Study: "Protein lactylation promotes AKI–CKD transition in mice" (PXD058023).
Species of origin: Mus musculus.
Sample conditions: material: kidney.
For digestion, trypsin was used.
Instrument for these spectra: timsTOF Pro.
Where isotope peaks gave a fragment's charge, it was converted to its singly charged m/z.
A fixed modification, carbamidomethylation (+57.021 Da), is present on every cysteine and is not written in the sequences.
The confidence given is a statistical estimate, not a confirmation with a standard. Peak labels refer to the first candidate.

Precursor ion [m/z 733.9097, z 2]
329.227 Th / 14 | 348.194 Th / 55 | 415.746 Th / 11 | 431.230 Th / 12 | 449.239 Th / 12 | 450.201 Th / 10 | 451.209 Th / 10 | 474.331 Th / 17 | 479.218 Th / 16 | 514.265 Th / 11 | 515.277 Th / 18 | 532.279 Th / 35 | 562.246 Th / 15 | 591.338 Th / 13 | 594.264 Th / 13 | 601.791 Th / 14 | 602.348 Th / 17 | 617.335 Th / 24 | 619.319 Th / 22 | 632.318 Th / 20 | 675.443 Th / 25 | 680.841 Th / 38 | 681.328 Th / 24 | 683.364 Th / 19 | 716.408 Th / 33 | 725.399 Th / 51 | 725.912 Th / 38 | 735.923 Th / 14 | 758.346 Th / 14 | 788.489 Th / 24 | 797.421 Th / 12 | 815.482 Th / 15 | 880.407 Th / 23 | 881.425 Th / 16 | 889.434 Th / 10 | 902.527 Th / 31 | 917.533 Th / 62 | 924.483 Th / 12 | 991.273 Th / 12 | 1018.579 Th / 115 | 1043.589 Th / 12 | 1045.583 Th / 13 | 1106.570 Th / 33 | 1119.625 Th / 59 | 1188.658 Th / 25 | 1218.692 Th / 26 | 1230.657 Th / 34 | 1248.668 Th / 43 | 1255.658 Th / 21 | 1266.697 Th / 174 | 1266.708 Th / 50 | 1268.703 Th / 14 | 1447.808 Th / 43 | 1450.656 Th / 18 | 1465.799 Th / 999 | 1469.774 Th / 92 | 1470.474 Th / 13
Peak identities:
| m/z | ion |
|---|---|
| 474.331 | y3 |
| 788.489 | y6 |
| 917.533 | y7 |
| 1018.579 | y8 |
| 1119.625 | y9 |
| 1266.697 | y10 |
| 348.194 | b3 |
| 449.239 | b4 |
| 880.407 | b8 |
| 1106.570 | b10 |
| 431.230 | b4-H2O |
| 532.279 | b5-H2O |
| 725.399 | parent-NH3 2+ |
| 479.218 | FTTE internal |
Best hit: TVFTTENSILK(+86.04)K [90%]
Modified residues: hydroxyisobutyrylation on K11 | Molecular formula: C66H111N15O22 | Precursor error: +1.4 ppm | Bonds covered: 8 of 11 | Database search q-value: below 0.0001 | Order not shown by the fragments: T1-V2, N7-S8, K11-K12